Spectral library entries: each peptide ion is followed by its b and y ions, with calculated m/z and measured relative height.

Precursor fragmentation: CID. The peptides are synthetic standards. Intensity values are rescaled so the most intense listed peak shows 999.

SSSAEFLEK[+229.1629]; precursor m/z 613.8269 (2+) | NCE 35
333.140|20 "b4"
376.276|869 "y1"
447.760|20 "y5(2+)"
462.183|170 "b5"
483.279|40 "y6(2+)"
505.318|999 "y2"
526.795|90 "y7(2+)"
570.311|50 "y8(2+)"
609.251|20 "b6"
618.402|140 "y3"
722.336|310 "b7"
765.471|500 "y4"
851.378|260 "b8"
894.513|160 "y5"
965.551|30 "y6"

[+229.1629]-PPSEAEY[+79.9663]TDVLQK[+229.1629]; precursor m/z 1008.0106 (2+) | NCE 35
327.223|10 "b1"
376.276|509 "y1"
424.276|10 "b2"
504.334|280 "y2"
511.308|120 "b3"
588.299|20 "y7(2+)"
617.418|300 "y3"
640.350|529 "b4"
711.387|150 "b5"
716.487|999 "y4"
796.376|60 "y11(2+)"
831.514|170 "y5"
840.430|260 "b6"
844.903|60 "y12(2+)"
932.561|140 "y6"
1083.460|120 "b7"
1175.591|200 "y7"
1184.507|70 "b8"
1299.534|829 "b9"
1304.634|60 "y8"
1375.671|390 "y9"
1398.603|260 "b10"
1511.687|260 "b11"
1591.745|50 "y11"
1639.745|340 "b12"
1688.798|160 "y12"

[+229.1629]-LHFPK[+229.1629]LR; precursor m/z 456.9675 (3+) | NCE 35
175.119|370 "y1"
240.660|120 "b2(2+)"
288.203|40 "y2"
314.194|120 "b3(2+)"
323.234|50 "y3(2+)"
343.254|460 "b1"
362.721|140 "b4(2+)"
371.760|280 "y4(2+)"
445.295|509 "y5(2+)"
480.313|629 "b2"
513.824|719 "y6(2+)"
541.350|539 "b5(2+)"
597.892|999 "b6(2+)"
627.382|240 "b3"
645.461|20 "y3"
724.434|10 "b4"
742.514|190 "y4"
889.582|50 "y5"

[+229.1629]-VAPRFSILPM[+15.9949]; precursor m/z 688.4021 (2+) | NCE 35
263.106|280 "y2"
329.239|130 "b1"
376.190|30 "y3"
400.276|90 "b2"
400.753|30 "b5(2+)"
444.269|90 "b6(2+)"
500.811|100 "b7(2+)"
557.353|999 "b8(2+)"
605.879|230 "b9(2+)"
653.430|30 "b4"
723.375|10 "y6"
800.498|10 "b5"
879.476|20 "y7"
887.530|20 "b6"
976.528|100 "y8"
1000.614|120 "b7"
1047.566|140 "y9"
1113.698|829 "b8"